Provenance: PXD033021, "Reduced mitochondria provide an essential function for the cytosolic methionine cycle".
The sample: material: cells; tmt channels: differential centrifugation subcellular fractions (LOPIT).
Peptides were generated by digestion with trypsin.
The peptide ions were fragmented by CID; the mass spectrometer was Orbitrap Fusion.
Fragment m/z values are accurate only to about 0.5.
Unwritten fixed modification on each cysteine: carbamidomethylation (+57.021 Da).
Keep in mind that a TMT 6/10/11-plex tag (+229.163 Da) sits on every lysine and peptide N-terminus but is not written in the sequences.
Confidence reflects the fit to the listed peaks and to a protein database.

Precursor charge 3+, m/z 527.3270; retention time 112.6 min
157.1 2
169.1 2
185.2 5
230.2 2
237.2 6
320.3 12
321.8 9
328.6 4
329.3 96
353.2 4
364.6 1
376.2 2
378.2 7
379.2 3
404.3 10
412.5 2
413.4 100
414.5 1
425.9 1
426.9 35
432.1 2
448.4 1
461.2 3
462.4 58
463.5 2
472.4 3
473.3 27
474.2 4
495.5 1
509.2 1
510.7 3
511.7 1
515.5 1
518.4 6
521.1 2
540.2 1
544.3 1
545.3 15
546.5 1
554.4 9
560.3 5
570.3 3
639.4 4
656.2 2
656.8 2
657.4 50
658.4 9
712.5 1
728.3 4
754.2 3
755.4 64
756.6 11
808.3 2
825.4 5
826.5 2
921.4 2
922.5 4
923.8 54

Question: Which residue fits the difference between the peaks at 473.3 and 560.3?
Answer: The separation is 87.0, consistent with serine (S) at residue mass 87.0.

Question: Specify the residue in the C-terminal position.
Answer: K (lysine).

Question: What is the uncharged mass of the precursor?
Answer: In daltons, 1578.959, from (m/z − 1.00728) × 3.

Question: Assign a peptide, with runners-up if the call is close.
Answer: MAIPLPAPSPK - 99%

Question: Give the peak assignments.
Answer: y6++ (413.4) | y4++ (329.3) | b5+ (755.4) | b7++ (462.4) | y4+ (657.4) | b6++ (426.9) | y2+ (473.3) | b3+ or b9-H2O++ (545.3) | y4-H2O++ (320.3) | b5+ M+1 (756.6) | a2+ or y6-H2O++ (404.3) | y4+ M+1 (658.4) | b4++ (321.8) | b9++ (554.4) | b5++ (378.2) | y2++ (237.2) | y8++ (518.4) | y6+ (825.4) | y3+ (560.3) | y5+ (728.3) | y2+ M+1 (474.2) | y4-H2O+ (639.4) | b8++ (510.7) | y1+ (376.2) | y6+ M+1 (826.5)

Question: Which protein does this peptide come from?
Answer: U3 small nucleolar RNA-associated protein 5 (PAPYR_4432, A0ABQ8UPP3), residues 713 to 723.